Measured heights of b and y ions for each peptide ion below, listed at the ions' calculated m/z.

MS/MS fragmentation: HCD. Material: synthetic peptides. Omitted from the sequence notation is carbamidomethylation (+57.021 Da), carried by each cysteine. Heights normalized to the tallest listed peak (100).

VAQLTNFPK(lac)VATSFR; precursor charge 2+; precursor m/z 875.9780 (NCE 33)
171.113 (8) b2
175.119 (13) y1
299.171 (29) b3
322.187 (3) y2
409.219 (5) y3
412.255 (4) b4
489.274 (6) y8^2+
510.267 (5) y4
581.304 (18) y5
680.373 (6) y6
774.414 (4) b7
880.489 (5) y7
977.541 (100) y8
1124.610 (27) y9
1238.653 (34) y10
1339.700 (47) y11
1452.785 (17) y12

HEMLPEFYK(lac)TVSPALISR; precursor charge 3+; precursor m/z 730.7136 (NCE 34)
175.119 (59) y1
262.151 (12) y2
267.109 (17) b2
328.708 (14) y6^2+
372.224 (3) y7^2+
375.235 (7) y3
398.149 (18) b3
488.319 (10) y4
511.233 (49) b4
559.356 (7) y5
656.409 (62) y6
674.816 (3) b10^2+
737.329 (26) b6
743.441 (100) y7
842.509 (49) y8
884.397 (34) b7
943.557 (76) y9
1047.460 (27) b8
1143.673 (20) y10
1306.737 (4) y11

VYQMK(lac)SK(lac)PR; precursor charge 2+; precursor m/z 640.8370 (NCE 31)
175.119 (79) y1
263.139 (26) b2
272.172 (64) y2
280.164 (7) y4^2+
380.222 (10) y5^2+
391.198 (33) b3
472.288 (34) y3
505.255 (3) b7^2+
509.771 (10) y7^2+
522.238 (5) b4
559.320 (74) y4
591.303 (8) y8^2+
722.354 (8) b5
759.436 (64) y5
890.476 (100) y6
1009.502 (4) b7
1018.535 (66) y7
1106.555 (3) b8
1181.598 (3) y8

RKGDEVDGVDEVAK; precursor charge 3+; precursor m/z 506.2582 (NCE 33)
147.113 (24) y1
218.150 (32) y2
229.130 (17) b4^2+
285.203 (3) b2
293.651 (13) b5^2+
317.218 (21) y3
330.682 (3) y6^2+
342.225 (5) b3
343.185 (16) b6^2+
359.193 (1) y7^2+
400.698 (23) b7^2+
429.209 (6) b8^2+
446.261 (20) y4
457.252 (43) b4
478.743 (2) b9^2+
536.257 (12) b10^2+
561.288 (70) y5
586.294 (82) b5
588.275 (14) y11^2+
600.778 (8) b11^2+
660.356 (14) y6
685.363 (17) b6
717.378 (70) y7
800.390 (13) b7
832.405 (100) y8
857.411 (23) b8
931.473 (7) y9
956.480 (3) b9
1071.506 (3) b10
1200.549 (8) b11

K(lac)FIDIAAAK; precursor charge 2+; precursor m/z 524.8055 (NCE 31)
147.113 (28) y1
218.150 (19) y2
289.187 (24) y3
348.192 (41) b2
360.224 (22) y4
380.716 (1) b6^2+
461.276 (14) b3
473.308 (24) y5
576.303 (10) b4
588.335 (45) y6
689.387 (1) b5
701.419 (100) y7
760.424 (3) b6
831.461 (2) b7
848.488 (44) y8

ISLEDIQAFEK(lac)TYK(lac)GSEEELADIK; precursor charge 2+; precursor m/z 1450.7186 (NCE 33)
147.113 (22) y1
201.123 (54) b2
260.197 (58) y2
314.207 (22) b3
375.224 (43) y3
446.261 (47) y4
558.277 (84) b5
559.345 (38) y5
688.388 (31) y6
799.420 (20) b7
817.430 (28) y7
1033.505 (47) y9
1090.526 (100) y10
1290.642 (58) y11
1453.706 (30) y12
1554.753 (45) y13
1754.870 (23) y14

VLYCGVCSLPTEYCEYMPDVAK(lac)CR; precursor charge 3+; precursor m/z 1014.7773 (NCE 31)
175.119 (100) y1
213.160 (67) b2
376.223 (9) b3
536.254 (65) b4
593.275 (43) b5
750.818 (7) y11^2+
1149.543 (47) b10

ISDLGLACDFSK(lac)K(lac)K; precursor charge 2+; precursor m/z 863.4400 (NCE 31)
147.113 (19) y1
201.123 (30) b2
316.150 (100) b3
347.229 (47) y2
429.234 (6) b4
486.256 (43) b5
547.345 (21) y3
564.274 (1) y8^2+
599.340 (6) b6
634.377 (31) y4
649.326 (1) y10^2+
670.377 (4) b7
781.445 (33) y5
830.408 (2) b8
896.472 (22) y6
945.435 (1) b9
1092.503 (1) b10
1179.535 (1) b11
1297.646 (13) y10
1410.730 (1) y11

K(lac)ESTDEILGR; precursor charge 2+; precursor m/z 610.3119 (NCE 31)
175.119 (38) y1
232.140 (16) y2
294.179 (1) y5^2+
330.166 (41) b2
345.224 (16) y3
351.693 (2) y6^2+
417.198 (18) b3
458.309 (8) y4
518.246 (4) b4
587.351 (19) y5
702.378 (13) y6
762.315 (2) b6
803.426 (18) y7
890.458 (100) y8
1019.500 (33) y9

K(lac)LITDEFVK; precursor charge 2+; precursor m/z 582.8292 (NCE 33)
147.113 (22) y1
246.181 (14) y2
314.207 (32) b2
393.250 (11) y3
427.292 (15) b3
522.292 (12) y4
637.319 (12) y5
738.367 (47) y6
772.409 (3) b6
851.451 (100) y7
919.477 (2) b7
964.535 (28) y8